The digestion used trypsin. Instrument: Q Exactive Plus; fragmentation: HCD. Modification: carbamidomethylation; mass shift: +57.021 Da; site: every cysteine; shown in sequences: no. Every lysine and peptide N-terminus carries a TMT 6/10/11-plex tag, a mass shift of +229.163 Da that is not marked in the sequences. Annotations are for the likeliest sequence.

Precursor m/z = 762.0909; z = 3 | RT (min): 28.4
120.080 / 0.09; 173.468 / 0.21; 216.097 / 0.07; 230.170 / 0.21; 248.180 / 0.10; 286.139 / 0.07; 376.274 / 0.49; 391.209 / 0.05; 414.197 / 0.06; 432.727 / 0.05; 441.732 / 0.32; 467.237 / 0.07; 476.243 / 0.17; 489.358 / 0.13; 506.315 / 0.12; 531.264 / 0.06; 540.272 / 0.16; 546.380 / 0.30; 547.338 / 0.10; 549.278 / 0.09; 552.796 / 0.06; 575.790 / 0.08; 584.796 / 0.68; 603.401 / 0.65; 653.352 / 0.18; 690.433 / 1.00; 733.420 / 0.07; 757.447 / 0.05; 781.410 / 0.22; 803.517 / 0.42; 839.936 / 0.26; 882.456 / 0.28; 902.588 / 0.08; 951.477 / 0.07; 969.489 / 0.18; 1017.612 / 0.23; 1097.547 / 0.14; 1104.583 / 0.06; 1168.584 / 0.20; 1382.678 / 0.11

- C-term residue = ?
  K = lysine.

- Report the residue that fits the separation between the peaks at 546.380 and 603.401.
  The difference is 57.021, which corresponds to glycine (G), residue mass 57.021.

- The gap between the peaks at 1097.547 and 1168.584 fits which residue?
  Between the peaks lies a gap of 71.037, matching alanine (A), for which the residue mass is 71.037.

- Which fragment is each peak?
  376.274,y1
489.358,y2
546.380,y3
603.401,y4
690.433,y5
803.517,y6
902.588,y7
1017.612,y8
506.315,b2
653.352,b3
781.410,b4
882.456,b5
969.489,b6
1097.547,b7
1168.584,b8
1382.678,b10
951.477,b6-H2O
1104.583,b8-CH4SO
216.097,int SQ
286.139,int AVD
414.197,int QAVD
230.170,tag ion

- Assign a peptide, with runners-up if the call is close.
  YLM[Oxidation]QTSQAVDVISGGIK
Match confidence: 99%

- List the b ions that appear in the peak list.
  b2, b3, b4, b5, b6, b7, b8 and b10.

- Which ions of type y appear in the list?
  y1, y2, y3, y4, y5, y6, y7 and y8.